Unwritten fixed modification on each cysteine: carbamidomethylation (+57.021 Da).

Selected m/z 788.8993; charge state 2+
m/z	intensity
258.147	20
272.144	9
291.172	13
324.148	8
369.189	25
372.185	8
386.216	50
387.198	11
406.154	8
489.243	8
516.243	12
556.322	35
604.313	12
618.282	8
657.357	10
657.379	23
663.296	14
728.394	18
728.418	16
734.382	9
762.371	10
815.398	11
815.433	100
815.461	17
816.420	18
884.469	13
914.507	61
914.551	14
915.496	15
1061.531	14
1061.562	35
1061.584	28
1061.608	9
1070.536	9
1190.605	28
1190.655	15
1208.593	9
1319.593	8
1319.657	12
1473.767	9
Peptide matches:
- SGLEEFVSATGLPNR - 99%
PTMs: none; Monoisotopic mass: 1575.7893 Da; Precursor error: -3.3 ppm; Explained intensity: 54%; From protein: Hemocyanin (C7M84_018725, A0A3R7P7W3); Protein positions: 566-580; Protein's organism: Penaeus vannamei; Precursor neutral mass: 1575.784 Da; Order not shown by the fragments: S1-L3, G11-L12, P13-R15
Fragment ions: y8 = 815.433, y9 = 914.507, y3 = 386.216, y5 = 556.322, y10 = 1061.584, y11 = 1190.605, y3-NH3 = 369.189, b3 = 258.147, y7 = 728.394, b6 = 663.296, y12 = 1319.657, b7 = 762.371, y6 = 657.357

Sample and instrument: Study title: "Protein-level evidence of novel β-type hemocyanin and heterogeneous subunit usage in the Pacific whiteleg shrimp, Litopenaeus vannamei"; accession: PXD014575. The material is from Penaeus vannamei. Experimental condition: material: hemolymph. Protein cleavage by trypsin. Instrument of acquisition: TripleTOF 5600.